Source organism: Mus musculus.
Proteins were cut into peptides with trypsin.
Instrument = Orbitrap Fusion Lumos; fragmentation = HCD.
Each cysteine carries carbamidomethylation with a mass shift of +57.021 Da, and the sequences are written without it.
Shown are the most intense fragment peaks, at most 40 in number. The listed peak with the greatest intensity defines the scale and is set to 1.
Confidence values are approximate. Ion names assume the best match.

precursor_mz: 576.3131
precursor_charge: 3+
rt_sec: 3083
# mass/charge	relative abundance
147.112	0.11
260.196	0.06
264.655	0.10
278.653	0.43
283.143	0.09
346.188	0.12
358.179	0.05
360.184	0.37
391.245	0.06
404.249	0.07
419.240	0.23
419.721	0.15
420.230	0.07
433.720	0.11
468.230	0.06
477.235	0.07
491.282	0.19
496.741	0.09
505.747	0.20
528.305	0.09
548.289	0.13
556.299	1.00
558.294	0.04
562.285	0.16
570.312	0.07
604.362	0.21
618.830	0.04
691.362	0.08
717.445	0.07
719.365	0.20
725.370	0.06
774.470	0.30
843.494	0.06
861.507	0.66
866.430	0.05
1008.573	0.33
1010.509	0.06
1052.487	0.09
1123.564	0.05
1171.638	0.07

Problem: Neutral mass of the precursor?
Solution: 1725.917 Da, obtained as 3 × (m/z − 1.00728).

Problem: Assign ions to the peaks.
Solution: 147.112: y1 +K | 260.196: y2 +I | 404.249: y4 +GS | 491.282: y5 +S | 604.362: y6 +L | 717.445: y7 +L | 774.470: y8 +G | 861.507: y9 +S | 1008.573: y10 +F | 1171.638: y11 +Y | 419.240: b3 +RYV | 556.299: b4 +H | 278.653: b4++ | 719.365: b5 +Y | 360.184: b5++ | 866.430: b6 +F | 433.720: b6++ | 477.235: b7++ +S | 505.747: b8++ +G | 1123.564: b9 +L | 562.285: b9++ | 618.830: b10++ +L | 843.494: y9-H2O | 468.230: b7-H2O++ | 496.741: b8-H2O++ | 725.370: b13-H2O++ | 391.245: a3 | 528.305: a4 | 691.362: a5 | 570.312: p-H2O+++

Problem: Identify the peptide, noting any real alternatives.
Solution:
  RYVHYFSGLLSGSIK	almost certain, 99%

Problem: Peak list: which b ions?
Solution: b3, b4, b5, b6, b7, b8, b9 and b10.

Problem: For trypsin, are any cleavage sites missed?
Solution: Uncut after R1; total 1.